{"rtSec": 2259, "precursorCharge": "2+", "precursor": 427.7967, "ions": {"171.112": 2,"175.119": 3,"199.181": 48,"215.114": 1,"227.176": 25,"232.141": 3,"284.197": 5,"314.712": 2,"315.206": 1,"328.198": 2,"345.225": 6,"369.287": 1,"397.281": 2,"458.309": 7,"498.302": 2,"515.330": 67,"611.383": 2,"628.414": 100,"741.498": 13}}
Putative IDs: {"LLIGLLGR": "confident, 99%"}
Calculated mass: 853.5749 Da
Bonds covered: 7 of 7
Taxon: Cellulophaga lytica
Measured neutral mass: 853.579 Da
Peak labels: 171.112 is int IG; 175.119 is y1; 199.181 is a2; 215.114 is y2-NH3; 227.176 is b2; 232.141 is y2; 284.197 is int LIG; 314.712 is y6++; 328.198 is y3-NH3; 345.225 is y3; 369.287 is a4; 397.281 is b4; 458.309 is y4; 498.302 is y5-NH3; 515.330 is y5; 611.383 is y6-NH3; 628.414 is y6; 741.498 is y7

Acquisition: The study's record names Cellulophaga lytica and Pseudosulfitobacter pseudonitzschiae. Conditions of this sample: material: cells from agar colonies; medium: RMAR agar (1.2% agar). enzyme=trypsin. Instrument = Orbitrap Exploris 480; fragmentation = HCD.